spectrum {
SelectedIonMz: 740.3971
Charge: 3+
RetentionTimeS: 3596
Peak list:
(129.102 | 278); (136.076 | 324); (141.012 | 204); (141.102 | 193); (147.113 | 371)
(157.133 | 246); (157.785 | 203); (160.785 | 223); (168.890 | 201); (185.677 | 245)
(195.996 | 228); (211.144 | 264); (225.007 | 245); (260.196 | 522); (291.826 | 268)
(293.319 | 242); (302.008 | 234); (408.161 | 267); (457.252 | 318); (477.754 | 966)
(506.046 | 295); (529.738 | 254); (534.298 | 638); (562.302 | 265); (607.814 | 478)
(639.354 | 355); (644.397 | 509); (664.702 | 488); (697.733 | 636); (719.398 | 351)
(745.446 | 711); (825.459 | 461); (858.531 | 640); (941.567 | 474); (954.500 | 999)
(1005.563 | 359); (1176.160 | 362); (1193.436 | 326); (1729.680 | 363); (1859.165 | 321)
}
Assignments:
m/z 147.113: y1
m/z 260.196: y2
m/z 644.397: y6
m/z 745.446: y7
m/z 858.531: y8
m/z 1005.563: y9
m/z 457.252: b4
m/z 825.459: b8
m/z 954.500: b9
m/z 477.754: b9^2+
m/z 534.298: b10^2+
m/z 607.814: b11^2+
m/z 129.102: y1-H2O
m/z 941.567: y9-CH4SO
m/z 639.354: b6-H2O
m/z 408.161: internal LM(+15.99)M(+15.99)
Best match: RKGDLSPAELM(+15.99)M(+15.99)LTIGDVIK
Reliability: confident
Alternative assignments: none in contention
PTMs: oxidation on M11 and oxidation on M12
Calculated monoisotopic mass: 2218.1701 Da
Mass error: -0.3 ppm
Intensity explained: 54%
Cleavages seen: 10 of 19
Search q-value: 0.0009
From protein: Elongator complex protein 3 (ELP3, Q9H9T3)
Organism: Homo sapiens

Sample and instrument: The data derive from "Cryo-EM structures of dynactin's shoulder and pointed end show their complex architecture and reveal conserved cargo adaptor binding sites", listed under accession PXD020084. The sample comes from Homo sapiens. Purified dynactin crosslinked with BS3, acetone precipitated, reduced, alkylated, Lys-C/trypsin digested; crosslinks enriched by SCX or peptide SEC fractionation; nanoLC on 50 cm EASY-Spray column, Orbitrap Fusion Lumos data-dependent acquisition. Recorded for this sample: run type: fraction series; material: purified dynactin complex from brain; treatment: BS3 crosslinking; dose: 1.5 mM BS3; time: 2 hours crosslinking at 4 °C; extract: strong cation exchange crosslink enrichment; fraction: SCX fractions 22-23. Proteins were proteolysed with trypsin. The measurements were made on Orbitrap Fusion Lumos.